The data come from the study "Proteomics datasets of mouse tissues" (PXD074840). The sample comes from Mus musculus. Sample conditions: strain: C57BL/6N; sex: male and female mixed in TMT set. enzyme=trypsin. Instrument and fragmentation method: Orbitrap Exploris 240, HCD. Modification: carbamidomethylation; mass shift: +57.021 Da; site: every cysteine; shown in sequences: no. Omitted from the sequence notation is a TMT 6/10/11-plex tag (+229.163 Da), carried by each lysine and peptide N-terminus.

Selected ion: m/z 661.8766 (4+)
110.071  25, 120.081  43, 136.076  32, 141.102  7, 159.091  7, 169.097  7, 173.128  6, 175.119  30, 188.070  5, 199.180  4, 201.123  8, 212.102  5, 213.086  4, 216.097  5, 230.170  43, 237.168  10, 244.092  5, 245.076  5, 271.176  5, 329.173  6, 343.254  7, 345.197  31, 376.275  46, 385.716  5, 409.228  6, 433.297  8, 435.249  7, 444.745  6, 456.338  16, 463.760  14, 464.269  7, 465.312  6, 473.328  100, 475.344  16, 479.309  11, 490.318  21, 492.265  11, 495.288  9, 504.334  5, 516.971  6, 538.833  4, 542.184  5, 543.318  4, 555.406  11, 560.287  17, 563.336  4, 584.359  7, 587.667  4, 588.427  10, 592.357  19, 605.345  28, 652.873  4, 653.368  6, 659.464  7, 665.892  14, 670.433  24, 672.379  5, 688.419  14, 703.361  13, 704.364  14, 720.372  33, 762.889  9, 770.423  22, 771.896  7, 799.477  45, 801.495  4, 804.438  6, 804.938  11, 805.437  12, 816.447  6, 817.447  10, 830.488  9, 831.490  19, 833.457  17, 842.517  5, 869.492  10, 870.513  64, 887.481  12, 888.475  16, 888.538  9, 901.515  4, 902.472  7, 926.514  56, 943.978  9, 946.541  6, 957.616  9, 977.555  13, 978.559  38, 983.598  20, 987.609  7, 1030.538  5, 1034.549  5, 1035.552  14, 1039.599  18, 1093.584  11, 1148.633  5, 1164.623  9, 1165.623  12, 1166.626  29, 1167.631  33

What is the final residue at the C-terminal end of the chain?
Lysine, written K.

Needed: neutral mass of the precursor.
2643.477 Da, which is the difference m/z − 1.00728 multiplied by 4.

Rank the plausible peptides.
KAEGIPEFYDYDVALVK
Posterior probability: 99%

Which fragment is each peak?
immonium F = 120.08 | immonium Y = 136.08 | tag ion = 230.17 | y_1 = 376.28 | y_2 = 475.34 | b_5^2 = 479.31 | y_3 = 588.43 | b_7^2 = 592.36 | y_4 = 659.46 | b_8^2 = 665.89 | b_10^2 = 804.94 | b_10^2+i = 805.44 | b_12^2 = 943.98 | b_5 = 957.62
Further peaks fit a co-eluting peptide: DFPNLAFIR [z=2] - y_1 = 175.12 | b_2 = 492.27 | b_4 = 703.36 | b_5 = 816.45 | y_7 = 830.49 | b_6 = 887.48 | y_8 = 977.56 | b_7 = 1034.55